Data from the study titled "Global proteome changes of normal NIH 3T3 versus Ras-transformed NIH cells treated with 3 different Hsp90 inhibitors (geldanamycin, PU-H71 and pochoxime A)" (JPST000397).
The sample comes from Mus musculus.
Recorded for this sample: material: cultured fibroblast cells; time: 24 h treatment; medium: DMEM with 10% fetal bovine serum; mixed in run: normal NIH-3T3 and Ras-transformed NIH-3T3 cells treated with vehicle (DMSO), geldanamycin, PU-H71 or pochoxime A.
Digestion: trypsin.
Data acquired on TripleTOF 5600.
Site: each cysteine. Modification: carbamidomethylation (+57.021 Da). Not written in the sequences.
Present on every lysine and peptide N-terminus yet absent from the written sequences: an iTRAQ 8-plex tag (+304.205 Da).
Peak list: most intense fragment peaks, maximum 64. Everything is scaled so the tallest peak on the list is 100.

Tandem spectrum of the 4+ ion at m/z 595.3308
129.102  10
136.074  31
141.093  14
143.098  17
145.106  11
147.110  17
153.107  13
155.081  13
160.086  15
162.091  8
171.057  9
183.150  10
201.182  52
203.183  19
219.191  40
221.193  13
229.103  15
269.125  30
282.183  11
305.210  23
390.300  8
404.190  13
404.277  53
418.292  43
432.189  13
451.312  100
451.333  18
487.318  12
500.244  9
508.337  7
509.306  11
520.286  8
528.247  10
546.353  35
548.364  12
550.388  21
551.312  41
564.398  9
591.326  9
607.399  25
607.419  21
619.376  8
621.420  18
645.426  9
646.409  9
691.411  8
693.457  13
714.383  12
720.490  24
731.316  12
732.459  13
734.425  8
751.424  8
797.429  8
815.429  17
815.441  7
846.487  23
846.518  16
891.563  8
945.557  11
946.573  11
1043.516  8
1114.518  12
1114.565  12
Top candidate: VM(+15.99)YTPMAPGNYLIGVK (prob. 99%)
Mods: oxidation on M2
Elemental formula: C95[13C]14H176N24[15N]2O28S2
Precursor error: -2.4 ppm
Measured neutral mass: 2377.294 Da
Order not shown by the fragments: P5-M6, P8-L12
Fragment ions: immonium Y (136.074) | internal PGN (269.125) | tag ion (305.210) | b1 (404.277) | internal PGNY (432.189) | y1 (451.312) | b2-CH4SO (487.318) | y2 (550.388) | b2 (551.312) | y3 (607.399) | b3 (714.383) | y4 (720.490) | b4-CH4SO (751.424) | b4-H2O (797.429) | b4 (815.429) | b6 (1043.516) | b7 (1114.565)